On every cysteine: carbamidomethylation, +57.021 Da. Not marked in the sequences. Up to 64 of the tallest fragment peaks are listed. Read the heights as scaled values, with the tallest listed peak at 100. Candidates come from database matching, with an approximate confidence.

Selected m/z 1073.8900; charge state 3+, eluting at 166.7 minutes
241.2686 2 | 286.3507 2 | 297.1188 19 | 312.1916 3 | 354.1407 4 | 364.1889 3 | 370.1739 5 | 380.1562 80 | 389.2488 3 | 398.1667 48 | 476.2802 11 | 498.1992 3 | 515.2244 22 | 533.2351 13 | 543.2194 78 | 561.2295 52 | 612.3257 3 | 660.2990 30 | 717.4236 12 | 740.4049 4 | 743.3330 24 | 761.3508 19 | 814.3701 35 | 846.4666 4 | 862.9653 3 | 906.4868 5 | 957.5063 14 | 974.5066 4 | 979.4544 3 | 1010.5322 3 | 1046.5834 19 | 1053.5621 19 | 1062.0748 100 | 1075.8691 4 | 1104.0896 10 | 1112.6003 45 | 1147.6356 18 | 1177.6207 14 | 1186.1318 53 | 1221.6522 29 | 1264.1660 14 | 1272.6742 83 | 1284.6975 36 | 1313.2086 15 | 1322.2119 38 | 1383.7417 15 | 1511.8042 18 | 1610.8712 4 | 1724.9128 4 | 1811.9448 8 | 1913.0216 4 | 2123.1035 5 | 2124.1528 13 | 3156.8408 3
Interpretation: QGQTYVTAFTPLTSNVQVHTSLEQLSTIR
Confidence: very strong
Molecular formula: C141H227N39O47 | Calculated mass: 3218.6572 Da | Cleavages seen: 17 of 28 | Residues the ladder does not order: Q1-T7, P11-L12, S21-L22, Q24-L25, T27-R29
Marked peaks: 389.2488 (y3); 476.2802 (y4); 717.4236 (y6); 846.4666 (y7); 1046.5834 (y9); 1147.6356 (y10); 1284.6975 (y11); 1383.7417 (y12); 1511.8042 (y13); 1610.8712 (y14); 1724.9128 (y15); 862.9653 (y15²⁺); 1811.9448 (y16); 906.4868 (y16²⁺); 1913.0216 (y17); 2123.1035 (y19); 1062.0748 (y19²⁺); 1112.6003 (y20²⁺); 1186.1318 (y21²⁺); 1221.6522 (y22²⁺); 1053.5621 (y19-NH3²⁺); 1104.0896 (y20-NH3²⁺); 1177.6207 (y21-NH3²⁺); 1313.2086 (y24-NH3²⁺); 297.1188 (b3-NH3); 398.1667 (b4-NH3); 561.2295 (b5-NH3); 660.2990 (b6-NH3); 761.3508 (b7-NH3); 979.4544 (b9-NH3); 312.1916 (internal TPL); 364.1889 (internal TYV)

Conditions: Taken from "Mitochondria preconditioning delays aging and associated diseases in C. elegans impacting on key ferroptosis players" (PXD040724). Species sampled: Caenorhabditis elegans. Recorded for this sample: material: whole worms; extract: tryptic digest of worm lysate. The protease here was trypsin. The spectra were recorded on Q Exactive.